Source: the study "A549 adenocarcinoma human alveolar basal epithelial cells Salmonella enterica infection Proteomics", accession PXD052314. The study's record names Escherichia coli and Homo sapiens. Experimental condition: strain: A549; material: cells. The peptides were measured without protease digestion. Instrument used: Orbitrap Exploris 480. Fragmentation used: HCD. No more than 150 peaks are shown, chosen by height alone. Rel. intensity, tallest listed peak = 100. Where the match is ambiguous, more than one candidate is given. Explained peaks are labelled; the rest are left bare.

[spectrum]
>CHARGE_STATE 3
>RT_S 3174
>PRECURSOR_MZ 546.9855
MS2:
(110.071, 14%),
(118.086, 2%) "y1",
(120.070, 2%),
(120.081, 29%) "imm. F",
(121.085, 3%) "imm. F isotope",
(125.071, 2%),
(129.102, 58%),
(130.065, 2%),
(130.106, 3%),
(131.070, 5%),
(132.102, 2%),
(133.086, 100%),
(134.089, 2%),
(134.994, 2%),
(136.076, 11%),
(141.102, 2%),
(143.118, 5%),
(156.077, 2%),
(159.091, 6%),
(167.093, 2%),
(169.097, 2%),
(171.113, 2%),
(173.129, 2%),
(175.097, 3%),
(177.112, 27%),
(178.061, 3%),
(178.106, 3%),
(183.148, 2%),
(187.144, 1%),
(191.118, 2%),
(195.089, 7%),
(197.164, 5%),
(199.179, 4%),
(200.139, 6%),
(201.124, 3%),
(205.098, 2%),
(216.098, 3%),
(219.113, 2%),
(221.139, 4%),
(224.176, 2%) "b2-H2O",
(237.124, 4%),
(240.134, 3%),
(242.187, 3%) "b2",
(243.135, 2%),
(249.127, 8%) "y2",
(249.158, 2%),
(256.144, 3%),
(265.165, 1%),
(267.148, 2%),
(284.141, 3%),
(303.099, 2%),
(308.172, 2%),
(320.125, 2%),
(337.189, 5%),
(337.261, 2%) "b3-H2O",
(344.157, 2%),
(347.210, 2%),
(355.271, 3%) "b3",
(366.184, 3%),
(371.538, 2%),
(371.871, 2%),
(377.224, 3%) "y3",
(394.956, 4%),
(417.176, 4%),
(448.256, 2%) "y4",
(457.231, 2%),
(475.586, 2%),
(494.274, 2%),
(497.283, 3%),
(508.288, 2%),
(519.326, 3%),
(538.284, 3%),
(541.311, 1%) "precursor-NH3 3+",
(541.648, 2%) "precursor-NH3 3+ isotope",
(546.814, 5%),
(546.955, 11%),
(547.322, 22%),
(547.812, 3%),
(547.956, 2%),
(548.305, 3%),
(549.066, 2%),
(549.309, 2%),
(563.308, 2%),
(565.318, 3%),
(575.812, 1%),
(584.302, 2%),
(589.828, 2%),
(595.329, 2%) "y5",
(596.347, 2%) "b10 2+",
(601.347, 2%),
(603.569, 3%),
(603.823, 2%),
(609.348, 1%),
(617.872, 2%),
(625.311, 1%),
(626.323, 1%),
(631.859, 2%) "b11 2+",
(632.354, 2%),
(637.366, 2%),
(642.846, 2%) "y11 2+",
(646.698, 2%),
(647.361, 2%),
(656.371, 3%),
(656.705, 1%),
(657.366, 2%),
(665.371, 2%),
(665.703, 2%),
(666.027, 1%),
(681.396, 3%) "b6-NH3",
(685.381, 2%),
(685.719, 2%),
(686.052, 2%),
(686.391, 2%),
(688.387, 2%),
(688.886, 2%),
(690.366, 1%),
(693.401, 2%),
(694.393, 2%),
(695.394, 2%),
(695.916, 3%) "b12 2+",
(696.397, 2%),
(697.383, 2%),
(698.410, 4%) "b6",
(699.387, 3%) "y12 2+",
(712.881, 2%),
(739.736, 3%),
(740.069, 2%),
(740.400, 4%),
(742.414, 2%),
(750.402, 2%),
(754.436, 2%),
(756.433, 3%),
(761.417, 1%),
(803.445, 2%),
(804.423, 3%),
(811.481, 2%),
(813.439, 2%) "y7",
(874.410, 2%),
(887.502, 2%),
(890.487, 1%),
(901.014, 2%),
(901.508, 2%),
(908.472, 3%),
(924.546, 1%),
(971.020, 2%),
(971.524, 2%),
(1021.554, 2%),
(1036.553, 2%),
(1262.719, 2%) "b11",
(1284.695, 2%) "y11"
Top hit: KLISQQKAFFAKMV
Reliability: high
Elemental formula: C77H127N19O18S; Calculated monoisotopic mass: 1637.9327 Da; Cleavages seen: 9 of 13; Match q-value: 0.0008; Precursor neutral mass: 1637.935 Da; Order taken from the database: K1-L2, S4-Q6, A8-F9